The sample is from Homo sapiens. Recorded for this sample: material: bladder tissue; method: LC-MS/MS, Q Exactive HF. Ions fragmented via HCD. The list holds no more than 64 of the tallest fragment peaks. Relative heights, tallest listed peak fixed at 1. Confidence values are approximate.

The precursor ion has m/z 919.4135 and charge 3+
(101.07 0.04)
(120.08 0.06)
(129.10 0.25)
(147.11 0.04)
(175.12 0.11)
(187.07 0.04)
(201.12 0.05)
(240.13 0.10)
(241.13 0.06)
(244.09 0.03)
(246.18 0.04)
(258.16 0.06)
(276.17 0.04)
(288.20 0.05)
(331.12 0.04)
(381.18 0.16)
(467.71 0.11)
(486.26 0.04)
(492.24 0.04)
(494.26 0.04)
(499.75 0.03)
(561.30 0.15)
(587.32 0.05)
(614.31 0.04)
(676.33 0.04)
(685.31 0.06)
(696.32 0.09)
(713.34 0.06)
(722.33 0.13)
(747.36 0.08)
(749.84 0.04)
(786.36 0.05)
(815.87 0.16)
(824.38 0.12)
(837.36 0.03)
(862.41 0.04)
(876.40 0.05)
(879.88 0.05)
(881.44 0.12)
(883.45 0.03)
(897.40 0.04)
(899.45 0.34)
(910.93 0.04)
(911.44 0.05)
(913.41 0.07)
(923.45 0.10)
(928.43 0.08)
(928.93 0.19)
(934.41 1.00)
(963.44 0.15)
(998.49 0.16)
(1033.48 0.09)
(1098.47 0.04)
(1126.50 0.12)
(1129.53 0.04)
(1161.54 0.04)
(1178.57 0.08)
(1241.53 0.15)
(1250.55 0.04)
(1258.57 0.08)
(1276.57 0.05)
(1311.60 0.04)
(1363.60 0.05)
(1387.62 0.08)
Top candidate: TRPAEQSLDMEEKDYSEADGLSER
Certainty: very strong
Mods: none
Monoisotopic mass: 2755.2243 Da
Mass error: -2.0 ppm
Intensity explained: 31%
Cleavages seen: 13 of 23
Order not fixed by the main ion series: T1-R2, P3-D9, G20-E23
Matched peaks: 175.12 -> y1+ | 561.30 -> y5+ | 676.33 -> y6+ | 747.36 -> y7+ | 876.40 -> y8+ | 963.44 -> y9+ | 1126.50 -> y10+ | 1241.53 -> y11+ | 685.31 -> y12++ | 749.84 -> y13++ | 879.88 -> y15++ | 258.16 -> b2+ | 998.49 -> b9+ | 499.75 -> b9++ | 1129.53 -> b10+ | 1258.57 -> b11+ | 1387.62 -> b12+ | 815.87 -> b14++ | 1098.47 -> b19++ | 241.13 -> b2-NH3+ | 913.41 -> prec-H2O+++ | 244.09 -> int(ADG) | 101.07 -> Imm-Q